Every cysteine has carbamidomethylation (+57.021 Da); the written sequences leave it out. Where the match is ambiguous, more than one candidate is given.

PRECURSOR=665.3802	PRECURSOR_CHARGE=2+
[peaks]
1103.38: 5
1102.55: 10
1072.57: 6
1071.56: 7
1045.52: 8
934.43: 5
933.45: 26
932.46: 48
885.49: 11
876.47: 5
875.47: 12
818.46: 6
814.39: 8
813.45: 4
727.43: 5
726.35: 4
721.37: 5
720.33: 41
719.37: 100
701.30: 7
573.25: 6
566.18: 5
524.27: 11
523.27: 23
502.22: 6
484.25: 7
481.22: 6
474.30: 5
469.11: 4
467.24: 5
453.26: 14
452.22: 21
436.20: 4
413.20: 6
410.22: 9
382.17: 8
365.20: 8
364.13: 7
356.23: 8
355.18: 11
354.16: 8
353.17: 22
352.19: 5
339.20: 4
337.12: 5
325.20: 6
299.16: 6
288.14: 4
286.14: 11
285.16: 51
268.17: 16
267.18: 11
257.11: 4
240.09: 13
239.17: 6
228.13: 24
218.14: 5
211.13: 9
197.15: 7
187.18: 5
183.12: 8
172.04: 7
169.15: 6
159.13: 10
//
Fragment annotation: b2-NH3 = 211.13, y2 = 218.14, b2 = 228.13, a3 = 257.11, b3-H2O = 267.18, b3-NH3 = 268.17, b3 = 285.16, y3 = 365.20, y8 2+ = 410.22, y4 = 452.22, a6 = 484.25, y5 = 523.27, y5 isotope = 524.27, y7-H2O = 701.30, y7 = 719.37, y7 isotope = 720.33, y8 = 818.46, y9 = 875.47, y9 isotope = 876.47, y10 = 932.46, y10 isotope = 933.45, y11 = 1045.52, y12 = 1102.55, y12 isotope = 1103.38
Leading candidate: LNGLGGVPVASFAK
How sure: 99%
PTMs: none; Monoisotopic mass: 1328.7452 Da; Precursor error: +0.5 ppm; Matched intensity: 62%; Bonds covered: 10 of 13; Protein's organism: Trichodesmium erythraeum; Observed mass: 1328.746 Da; Residues whose order the peaks leave open: L1-N2, P8-V9, A13-K14

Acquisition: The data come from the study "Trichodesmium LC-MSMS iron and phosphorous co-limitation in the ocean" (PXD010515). Sample species: Trichodesmium erythraeum IMS101. Experimental condition: strain: IMS101. Digestion protease: trypsin. Recorded on Orbitrap Fusion. Fragment m/z values are accurate only to about 0.5.